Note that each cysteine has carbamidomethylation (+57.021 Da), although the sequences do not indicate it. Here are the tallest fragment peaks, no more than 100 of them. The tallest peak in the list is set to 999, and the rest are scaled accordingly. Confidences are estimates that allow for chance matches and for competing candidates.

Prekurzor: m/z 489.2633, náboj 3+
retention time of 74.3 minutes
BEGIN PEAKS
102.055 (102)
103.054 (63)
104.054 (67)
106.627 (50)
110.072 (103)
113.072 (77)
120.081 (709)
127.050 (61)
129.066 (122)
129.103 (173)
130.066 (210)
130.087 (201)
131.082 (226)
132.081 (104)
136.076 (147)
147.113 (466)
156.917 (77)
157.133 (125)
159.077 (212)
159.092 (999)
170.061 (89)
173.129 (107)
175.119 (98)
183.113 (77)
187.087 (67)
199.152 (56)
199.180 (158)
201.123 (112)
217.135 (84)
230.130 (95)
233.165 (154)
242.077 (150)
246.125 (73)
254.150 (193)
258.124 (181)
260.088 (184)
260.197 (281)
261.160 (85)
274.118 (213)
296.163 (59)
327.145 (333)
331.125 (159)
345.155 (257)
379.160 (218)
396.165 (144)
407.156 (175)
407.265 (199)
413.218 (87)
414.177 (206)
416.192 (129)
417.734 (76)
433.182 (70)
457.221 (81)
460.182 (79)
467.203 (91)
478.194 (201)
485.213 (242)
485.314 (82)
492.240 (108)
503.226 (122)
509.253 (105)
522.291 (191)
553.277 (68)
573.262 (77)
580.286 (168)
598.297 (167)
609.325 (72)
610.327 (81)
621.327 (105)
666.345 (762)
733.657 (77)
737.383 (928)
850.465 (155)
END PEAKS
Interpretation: ASWASILAGSDFIK
Match confidence: confident
Alternative assignments: none
Theoretical neutral mass: 1464.7613 Da
Precursor error: +4.6 ppm
Share of listed intensity explained: 68%
Bonds covered: 12 of 13
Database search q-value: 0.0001
Order not fixed by the main ion series: A1-S2
Identified fragments:
120.08 → immonium F
129.07 → internal AG
129.10 → y1-H2O
130.09 → y1-NH3
131.08 → a2
147.11 → y1
159.08 → b2
159.09 → immonium W
173.13 → internal SI-CO
183.11 → internal SI-H2O
201.12 → internal SI
230.13 → internal WA-CO
233.17 → internal FI-CO
242.08 → internal GSD-H2O
246.13 → internal SW-CO
258.12 → internal WA
260.09 → internal GSD
260.20 → y2
261.16 → internal FI
274.12 → internal SW
296.16 → y5-H2O^2
327.15 → b3-H2O
331.13 → internal AGSD
345.16 → b3
407.16 → internal GSDF
407.27 → y3
416.19 → b4
485.21 → b5-H2O
503.23 → b5
522.29 → y4
598.30 → b6-H2O
609.33 → y5
666.35 → y6
737.38 → y7
850.47 → y8

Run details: enzyme=trypsin. How were the ions fragmented? By HCD.